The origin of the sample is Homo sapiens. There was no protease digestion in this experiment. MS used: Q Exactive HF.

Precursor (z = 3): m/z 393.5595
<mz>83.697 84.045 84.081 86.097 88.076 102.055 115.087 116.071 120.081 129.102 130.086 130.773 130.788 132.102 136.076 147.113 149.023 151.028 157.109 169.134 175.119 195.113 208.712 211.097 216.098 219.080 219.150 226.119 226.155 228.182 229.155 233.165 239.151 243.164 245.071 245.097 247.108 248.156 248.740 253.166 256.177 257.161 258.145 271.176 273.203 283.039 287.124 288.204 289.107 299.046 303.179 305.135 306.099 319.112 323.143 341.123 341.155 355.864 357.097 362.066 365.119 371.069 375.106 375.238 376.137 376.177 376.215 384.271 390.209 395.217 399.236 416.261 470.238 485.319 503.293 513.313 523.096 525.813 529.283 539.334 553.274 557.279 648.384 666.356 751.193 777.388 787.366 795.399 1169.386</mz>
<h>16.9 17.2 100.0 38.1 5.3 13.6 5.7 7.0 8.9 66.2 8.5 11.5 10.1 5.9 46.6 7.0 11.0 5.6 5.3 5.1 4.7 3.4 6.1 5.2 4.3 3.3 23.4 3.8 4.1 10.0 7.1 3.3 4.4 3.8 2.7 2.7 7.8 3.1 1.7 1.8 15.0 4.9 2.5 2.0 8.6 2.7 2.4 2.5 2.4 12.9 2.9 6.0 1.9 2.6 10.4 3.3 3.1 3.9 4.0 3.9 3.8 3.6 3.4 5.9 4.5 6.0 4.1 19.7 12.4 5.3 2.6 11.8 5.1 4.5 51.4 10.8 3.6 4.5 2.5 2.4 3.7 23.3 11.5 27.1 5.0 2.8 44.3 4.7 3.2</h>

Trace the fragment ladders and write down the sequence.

The neutral mass is 1177.657 Da for the 3+ precursor at m/z 393.5595.

We read the y series from the C-terminus, starting from water plus a proton (19.018):
y1 132.102: +113.084 = L/I
y2 288.204: +156.102 = R
y3 416.261: +128.057 = Q
y4 503.293: +87.032 = S
y5 666.356: +163.063 = Y
y6 795.399: +129.043 = E
Last y ion to whole peptide (MH+): 383.26 = an unresolved gap

b ions: N-terminus first, starting mass one proton (1.007):
b2 256.177: +255.170 = a gap that could be R + V
b3 384.271: +128.094 = K
b4 513.313: +129.042 = E

From these steps alone: <gap 255.170>KEYSQRL. Read L as L or I.

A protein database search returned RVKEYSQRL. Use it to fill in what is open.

RV weighs 255.170, for the gap of 255.170.
Peptide mass: 1177.657 Da (calculated).

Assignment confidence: 99%
Labelled peaks: imm. E-H2O (84.045) | imm. K-NH3 (84.081) | imm. L/I (86.097) | imm. E (102.055) | b2-NH3 2+ (120.081) | y1 (132.102) | imm. Y (136.076) | a2 (228.182) | b2-NH3 (239.151) | b4-H2O 2+ (248.156) | b2 (256.177) | b4 2+ (257.161) | y2-NH3 (271.176) | y2 (288.204) | b3 (384.271) | y3-NH3 (399.236) | y3 (416.261) | a4 (485.319) | y4 (503.293) | b4 (513.313) | y5 (666.356) | y6-H2O (777.388) | y6 (795.399)